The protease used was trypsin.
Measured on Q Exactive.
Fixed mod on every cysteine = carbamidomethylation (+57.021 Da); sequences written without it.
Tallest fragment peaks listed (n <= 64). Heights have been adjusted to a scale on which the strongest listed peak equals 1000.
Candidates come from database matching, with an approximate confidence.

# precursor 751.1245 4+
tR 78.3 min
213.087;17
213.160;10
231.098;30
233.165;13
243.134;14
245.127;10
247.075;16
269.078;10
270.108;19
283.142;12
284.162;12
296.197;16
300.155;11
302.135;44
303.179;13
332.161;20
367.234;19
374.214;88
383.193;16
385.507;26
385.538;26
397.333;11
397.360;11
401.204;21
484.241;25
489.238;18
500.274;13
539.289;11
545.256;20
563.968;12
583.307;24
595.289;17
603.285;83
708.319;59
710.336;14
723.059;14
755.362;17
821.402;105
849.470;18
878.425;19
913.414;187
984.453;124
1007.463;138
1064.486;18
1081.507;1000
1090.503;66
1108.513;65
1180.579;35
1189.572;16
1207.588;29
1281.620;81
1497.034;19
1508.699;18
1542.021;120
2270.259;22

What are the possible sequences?
KTAEDYLGETVTEAVITVPAYFNDAQR
Estimated confidence: firm

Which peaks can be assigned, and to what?
y9 = 1081.507; y7 = 913.414; b9 = 1007.463; y8 = 984.453; b7 = 821.402; y3 = 374.214; y5 = 603.285; y11 = 1281.620; b10-H2O = 1090.503; b10 = 1108.513; b6 = 708.319; internal TAE = 302.135; y10 = 1180.579; internal ET = 231.098; b11 = 1207.588; internal LGET = 401.204; internal PAY = 332.161; b5 = 545.256; b8 = 878.425; y9-NH3 = 1064.486; b14 = 1508.699; y4 = 489.238; internal ET-H2O = 213.087; b11-H2O++ = 595.289; b11-H2O = 1189.572; b13-H2O++ = 710.336; y2 = 303.179; b3-NH3 = 284.162; internal LGE = 300.155; internal VI = 213.160; y4++ = 245.127

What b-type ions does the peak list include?
b5, b6, b7, b8, b9, b10, b11 and b14.

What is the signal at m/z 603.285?
At m/z 603.285: y5, corresponding to the last 5 residues (NDAQR), charge 1+.